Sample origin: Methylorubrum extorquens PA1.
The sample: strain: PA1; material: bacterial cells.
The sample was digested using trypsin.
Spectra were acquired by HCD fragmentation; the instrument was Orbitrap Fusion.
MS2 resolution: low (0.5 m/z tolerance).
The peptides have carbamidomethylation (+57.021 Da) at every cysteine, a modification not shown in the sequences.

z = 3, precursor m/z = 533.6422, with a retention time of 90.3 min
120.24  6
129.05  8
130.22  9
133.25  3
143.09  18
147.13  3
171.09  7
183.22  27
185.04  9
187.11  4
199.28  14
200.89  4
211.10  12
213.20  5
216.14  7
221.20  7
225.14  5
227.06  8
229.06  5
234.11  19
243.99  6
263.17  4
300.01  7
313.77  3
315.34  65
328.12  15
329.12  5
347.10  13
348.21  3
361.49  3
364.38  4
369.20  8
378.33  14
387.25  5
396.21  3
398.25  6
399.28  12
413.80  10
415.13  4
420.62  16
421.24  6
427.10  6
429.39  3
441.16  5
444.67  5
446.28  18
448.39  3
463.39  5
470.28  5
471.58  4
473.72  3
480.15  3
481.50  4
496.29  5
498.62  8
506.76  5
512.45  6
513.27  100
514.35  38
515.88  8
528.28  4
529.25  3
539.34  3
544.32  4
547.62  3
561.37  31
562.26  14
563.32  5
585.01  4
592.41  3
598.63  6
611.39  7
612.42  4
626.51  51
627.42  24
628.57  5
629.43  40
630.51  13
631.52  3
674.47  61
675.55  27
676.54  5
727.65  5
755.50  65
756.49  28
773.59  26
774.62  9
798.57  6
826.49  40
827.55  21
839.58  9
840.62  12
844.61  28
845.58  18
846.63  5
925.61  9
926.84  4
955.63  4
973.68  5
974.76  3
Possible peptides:
1. RAGLDIEAVLDVISK, 0.99
Modified residues: none
Calculated monoisotopic mass: 1597.9039 Da
Precursor error: +0.5 ppm
Matched intensity: 59%
Bonds covered: 11 of 14
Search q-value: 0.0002
Assignments:
| m/z | ion |
|---|---|
| 130.22 | y1-17 |
| 143.09 | b3(2+) |
| 147.13 | y1 |
| 211.10 | b2-17 |
| 216.14 | y2-18 |
| 234.11 | y2 |
| 378.33 | b7(2+) or y7-18(2+) |
| 387.25 | y7(2+) |
| 398.25 | b4 |
| 413.80 | b8(2+) or y8-18(2+) |
| 446.28 | y4 |
| 463.39 | b9(2+) |
| 496.29 | b5-17 |
| 513.27 | b5 |
| 514.35 | b5 13C |
| 561.37 | y5 |
| 562.26 | y5 13C |
| 626.51 | b6 |
| 627.42 | b6 13C |
| 674.47 | y6 |
| 675.55 | y6 13C |
| 755.50 | b7 |
| 756.49 | b7 13C |
| 773.59 | y7 |
| 774.62 | y7 13C |
| 826.49 | b8 |
| 827.55 | b8 13C |
| 844.61 | y8 |
| 845.58 | y8 13C |
| 925.61 | b9 |
| 973.68 | y9 |
| 974.76 | y9 13C |